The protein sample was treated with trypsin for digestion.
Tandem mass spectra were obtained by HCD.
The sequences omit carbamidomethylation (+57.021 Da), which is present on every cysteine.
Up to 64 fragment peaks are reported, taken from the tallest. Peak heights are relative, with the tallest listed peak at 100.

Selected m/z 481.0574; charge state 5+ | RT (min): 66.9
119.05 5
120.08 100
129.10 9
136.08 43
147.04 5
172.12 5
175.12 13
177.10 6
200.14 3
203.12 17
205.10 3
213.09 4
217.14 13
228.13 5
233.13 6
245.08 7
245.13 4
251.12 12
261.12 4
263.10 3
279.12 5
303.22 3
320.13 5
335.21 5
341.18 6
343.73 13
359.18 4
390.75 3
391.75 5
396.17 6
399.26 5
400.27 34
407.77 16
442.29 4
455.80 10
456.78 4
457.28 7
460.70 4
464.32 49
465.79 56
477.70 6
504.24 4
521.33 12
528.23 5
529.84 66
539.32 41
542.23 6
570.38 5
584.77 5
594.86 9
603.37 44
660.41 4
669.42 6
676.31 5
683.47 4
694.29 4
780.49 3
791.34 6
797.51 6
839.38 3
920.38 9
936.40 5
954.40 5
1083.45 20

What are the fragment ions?
y2+ = 303.22, y6++ = 407.77, y7++ = 464.32, y8++ = 529.84, y9++ = 603.37, b2+ = 261.12, b4+ = 504.24, b7+ = 839.38, b8+ = 954.40, b8++ = 477.70, b9+ = 1083.45, b9++ = 542.23, y1-H2O+ = 129.10, y3-NH3+ = 442.29, y4-NH3+ = 570.38, y5-NH3+ = 683.47, y6-NH3+ = 797.51, y6-NH3++ = 399.26, y7-NH3++ = 455.80, y8-NH3++ = 521.33, y9-NH3++ = 594.86, b8-H2O+ = 936.40, a2+ = 233.13, int. GF-CO = 177.10, int. IN-CO = 200.14, int. GF = 205.10, int. PD = 213.09, int. MI-CO = 217.14, int. IN = 228.13, int. DE = 245.08, int. MI = 245.13, int. FM-CO = 251.12, int. FD = 263.10, int. FM = 279.12, int. GFD = 320.13, int. PDK = 341.18, int. MIN = 359.18, int. PDKMGF = 676.31, imm. F = 120.08, imm. Y = 136.08

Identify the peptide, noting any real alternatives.
1. YPDKMGFDEIFMINLKRRK [near certain, 99%]

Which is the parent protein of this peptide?
Procollagen galactosyltransferase 2 (COLGALT2, Q8IYK4), residues 335 to 353.

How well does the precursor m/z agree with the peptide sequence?
Using the theoretical m/z of 481.0562, one obtains an error of +2.5 ppm.

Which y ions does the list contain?
y2, y6, y7, y8 and y9.

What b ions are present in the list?
b2, b4, b7, b8 and b9.